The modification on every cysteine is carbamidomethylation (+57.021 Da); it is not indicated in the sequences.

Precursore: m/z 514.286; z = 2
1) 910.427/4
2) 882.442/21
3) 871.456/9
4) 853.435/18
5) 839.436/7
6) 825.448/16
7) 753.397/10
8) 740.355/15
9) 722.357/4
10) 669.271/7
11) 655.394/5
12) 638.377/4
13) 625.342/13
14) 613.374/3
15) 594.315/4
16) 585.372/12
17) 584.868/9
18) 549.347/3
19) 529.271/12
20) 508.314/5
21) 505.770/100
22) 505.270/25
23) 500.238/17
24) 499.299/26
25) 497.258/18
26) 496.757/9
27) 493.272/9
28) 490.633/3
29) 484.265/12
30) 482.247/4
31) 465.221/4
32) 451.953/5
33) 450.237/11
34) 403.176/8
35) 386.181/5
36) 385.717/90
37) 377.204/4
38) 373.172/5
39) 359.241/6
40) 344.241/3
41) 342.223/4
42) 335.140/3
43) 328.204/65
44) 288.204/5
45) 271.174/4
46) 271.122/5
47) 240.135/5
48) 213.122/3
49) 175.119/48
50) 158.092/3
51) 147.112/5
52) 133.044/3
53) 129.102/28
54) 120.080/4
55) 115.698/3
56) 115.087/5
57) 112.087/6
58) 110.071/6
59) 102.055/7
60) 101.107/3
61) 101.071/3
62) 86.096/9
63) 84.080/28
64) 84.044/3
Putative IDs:
1. KEDRPNLR 99%
Elemental formula: C42H74N16O14
Monoisotopic mass: 1026.5570 Da
Share of listed intensity explained: 60%
Backbone bonds with an ion: 6 of 7
Organism: Toxoplasma gondii
Measured neutral mass: 1026.557 Da
Identified fragments:
1) 910.427/4 <?>
2) 882.442/21 <y7-NH3>
3) 871.456/9 <?>
4) 853.435/18 <?>
5) 839.436/7 <?>
6) 825.448/16 <?>
7) 753.397/10 <y6-NH3>
8) 740.355/15 <?>
9) 722.357/4 <b6-H2O>
10) 669.271/7 <?>
11) 655.394/5 <y5>
12) 638.377/4 <y5-NH3>
13) 625.342/13 <?>
14) 613.374/3 <?>
15) 594.315/4 <?>
16) 585.372/12 <?>
17) 584.868/9 <?>
18) 549.347/3 <?>
19) 529.271/12 <b4>
20) 508.314/5 <?>
21) 505.770/100 <precursor-NH3 2+>
22) 505.270/25 <?>
23) 500.238/17 <?>
24) 499.299/26 <y4>
25) 497.258/18 <?>
26) 496.757/9 <?>
27) 493.272/9 <?>
28) 490.633/3 <?>
29) 484.265/12 <?>
30) 482.247/4 <?>
31) 465.221/4 <?>
32) 451.953/5 <?>
33) 450.237/11 <y7 2+>
34) 403.176/8 <?>
35) 386.181/5 <?>
36) 385.717/90 <y6 2+>
37) 377.204/4 <y6-NH3 2+>
38) 373.172/5 <b3>
39) 359.241/6 <?>
40) 344.241/3 <?>
41) 342.223/4 <?>
42) 335.140/3 <?>
43) 328.204/65 <y5 2+>
44) 288.204/5 <y2>
45) 271.174/4 <y2-NH3>
46) 271.122/5 <?>
47) 240.135/5 <b2-H2O>
48) 213.122/3 <?>
49) 175.119/48 <y1>
50) 158.092/3 <y1-NH3>
51) 147.112/5 <?>
52) 133.044/3 <?>
53) 129.102/28 <?>
54) 120.080/4 <?>
55) 115.698/3 <?>
56) 115.087/5 <?>
57) 112.087/6 <immonium R-NH3>
58) 110.071/6 <?>
59) 102.055/7 <immonium E>
60) 101.107/3 <a1>
61) 101.071/3 <?>
62) 86.096/9 <immonium L/I>
63) 84.080/28 <immonium K-NH3>
64) 84.044/3 <immonium E-H2O>

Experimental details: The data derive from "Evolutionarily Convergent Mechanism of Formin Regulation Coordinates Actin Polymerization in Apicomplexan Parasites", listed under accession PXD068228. The material is from Toxoplasma gondii ME49. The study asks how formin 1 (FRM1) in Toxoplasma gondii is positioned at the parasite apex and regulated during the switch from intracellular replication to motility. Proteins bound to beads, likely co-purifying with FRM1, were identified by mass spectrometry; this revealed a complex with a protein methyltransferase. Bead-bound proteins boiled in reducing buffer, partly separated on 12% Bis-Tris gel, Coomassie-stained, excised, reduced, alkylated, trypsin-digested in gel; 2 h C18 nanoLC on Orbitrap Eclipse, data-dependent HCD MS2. The protease used was trypsin. Spectra were acquired on Orbitrap Eclipse.